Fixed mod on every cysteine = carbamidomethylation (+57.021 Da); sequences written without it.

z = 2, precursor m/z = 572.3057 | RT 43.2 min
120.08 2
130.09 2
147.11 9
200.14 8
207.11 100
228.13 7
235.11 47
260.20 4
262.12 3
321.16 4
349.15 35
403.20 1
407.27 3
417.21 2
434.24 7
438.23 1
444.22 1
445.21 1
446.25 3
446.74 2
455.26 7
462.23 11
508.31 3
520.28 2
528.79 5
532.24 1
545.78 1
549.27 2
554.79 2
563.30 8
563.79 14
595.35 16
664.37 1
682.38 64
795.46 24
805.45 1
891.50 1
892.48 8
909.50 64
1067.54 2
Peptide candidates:
- SFNLSSTFIK [confident, 99%]
Modifications: none; Elemental formula: C53H82N12O16; Calculated monoisotopic mass: 1142.5972 Da; Precursor mass error: -0.3 ppm; Cleavages seen: 9 of 9; Neutral mass: 1142.597 Da
Peak annotations:
120.08,imm. F
130.09,y1-NH3
147.11,y1
200.14,int. NL-CO
207.11,a2
228.13,int. NL
235.11,b2
260.20,y2
262.12,int. FN
321.16,a3
349.15,b3
407.27,y3
434.24,a4
444.22,b4-H2O
445.21,b4-NH3
446.25,y8-H2O++
446.74,y8-NH3++
455.26,y8++
462.23,b4
508.31,y4
520.28,y9-NH3++
528.79,y9++
532.24,b5-NH3
549.27,b5
563.30,prec-H2O++
563.79,prec-NH3++
595.35,y5
664.37,y6-H2O
682.38,y6
795.46,y7
891.50,y8-H2O
892.48,y8-NH3
909.50,y8

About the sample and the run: Sample conditions: run type: standard. Ion dissociation was performed by HCD. These are synthetic peptides, not a digest.